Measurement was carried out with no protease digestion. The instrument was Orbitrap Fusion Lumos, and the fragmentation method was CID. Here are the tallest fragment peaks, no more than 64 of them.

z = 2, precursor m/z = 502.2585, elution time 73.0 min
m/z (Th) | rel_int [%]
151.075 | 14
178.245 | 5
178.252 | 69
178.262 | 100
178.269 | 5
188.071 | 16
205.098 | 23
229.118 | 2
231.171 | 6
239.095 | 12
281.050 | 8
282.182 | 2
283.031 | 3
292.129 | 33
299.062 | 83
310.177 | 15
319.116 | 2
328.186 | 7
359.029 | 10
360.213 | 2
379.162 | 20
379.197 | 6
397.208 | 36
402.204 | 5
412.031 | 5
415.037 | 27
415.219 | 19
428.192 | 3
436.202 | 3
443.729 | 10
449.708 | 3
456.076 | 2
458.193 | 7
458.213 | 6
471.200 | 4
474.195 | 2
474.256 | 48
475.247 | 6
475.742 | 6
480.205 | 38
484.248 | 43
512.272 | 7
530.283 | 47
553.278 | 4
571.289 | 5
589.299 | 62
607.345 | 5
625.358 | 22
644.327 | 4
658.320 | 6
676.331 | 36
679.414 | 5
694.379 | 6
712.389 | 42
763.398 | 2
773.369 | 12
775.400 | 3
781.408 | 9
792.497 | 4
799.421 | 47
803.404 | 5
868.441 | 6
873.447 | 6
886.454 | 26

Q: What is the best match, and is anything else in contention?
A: EVVSPLSSW
ID confidence: 99%
Runners-up: none

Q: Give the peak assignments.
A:
ion	m/z
y_1+	205.098
b_2+	229.118
y_2+	292.129
b_3-H2O+	310.177
b_3+	328.186
y_3+	379.162
b_4-H2O+	397.208
b_4+	415.219
b_5+	512.272
y_5-H2O+	571.289
y_5+	589.299
b_6-H2O+	607.345
b_6+	625.358
y_6-H2O+	658.320
y_6+	676.331
b_7-H2O+	694.379
b_7+	712.389
y_7+	775.400
b_8-H2O+	781.408
b_8+	799.421

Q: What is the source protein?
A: GPI-anchor transamidase component PIGU (PIGU, Q9H490), residues 33 to 41.

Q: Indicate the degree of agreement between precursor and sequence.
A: Computed m/z 502.2584, giving +0.2 ppm error.

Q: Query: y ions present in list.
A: y1, y2, y3, y5, y6 and y7.

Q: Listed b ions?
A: b2, b3, b4, b5, b6, b7 and b8.